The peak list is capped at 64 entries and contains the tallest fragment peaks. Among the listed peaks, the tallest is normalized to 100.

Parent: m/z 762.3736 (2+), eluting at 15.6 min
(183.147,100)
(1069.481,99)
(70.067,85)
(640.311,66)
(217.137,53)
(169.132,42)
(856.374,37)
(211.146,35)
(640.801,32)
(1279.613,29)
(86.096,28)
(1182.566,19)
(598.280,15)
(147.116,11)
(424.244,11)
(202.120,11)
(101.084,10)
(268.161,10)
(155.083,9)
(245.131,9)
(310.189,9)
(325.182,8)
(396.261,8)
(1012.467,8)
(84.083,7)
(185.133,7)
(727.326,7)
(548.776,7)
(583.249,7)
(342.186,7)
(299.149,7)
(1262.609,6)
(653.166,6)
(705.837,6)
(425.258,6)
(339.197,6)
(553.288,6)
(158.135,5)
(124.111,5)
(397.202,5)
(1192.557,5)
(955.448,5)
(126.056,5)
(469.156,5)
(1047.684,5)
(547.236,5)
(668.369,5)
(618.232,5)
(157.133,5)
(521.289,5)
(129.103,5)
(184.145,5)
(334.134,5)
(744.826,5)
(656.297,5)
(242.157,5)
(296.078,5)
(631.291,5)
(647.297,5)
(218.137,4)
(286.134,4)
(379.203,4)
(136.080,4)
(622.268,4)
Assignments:
147.116,y1 +K
397.202,y3 +SY
598.280,y5 +NS
727.326,y6 +E
856.374,y7 +E
955.448,y8 +V
1012.467,y9 +G
1069.481,y10 +G
1182.566,y11 +L
1279.613,y12 +P
640.311,y12²⁺
705.837,y13²⁺ +M
245.131,b2 +LM
342.186,b3 +P
668.369,b7
129.103,y1-H2O
379.203,y3-H2O
1262.609,y12-NH3
631.291,y12-H2O²⁺
217.137,a2
183.147,internal PL-CO
211.146,internal PL
268.161,internal PLG
325.182,internal PLGG
70.067,imm P
84.083,imm K-NH3
86.096,imm L/I
218.137,a2 iso1
First choice: LMPLGGVEENSSYK (near certain)
PTMs: none; Share of listed intensity explained: 71%; Measured neutral mass: 1522.733 Da; Order not shown by the fragments: N10-S11, S12-Y13

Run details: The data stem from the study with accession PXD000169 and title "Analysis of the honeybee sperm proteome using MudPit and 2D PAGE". Organism of origin: Apis mellifera. The sample: material: sperm; time: adult male, 2-3 weeks after emergence; method: MudPIT, strong cation exchange then C18, Agilent QTOF. Proteins were proteolysed with trypsin.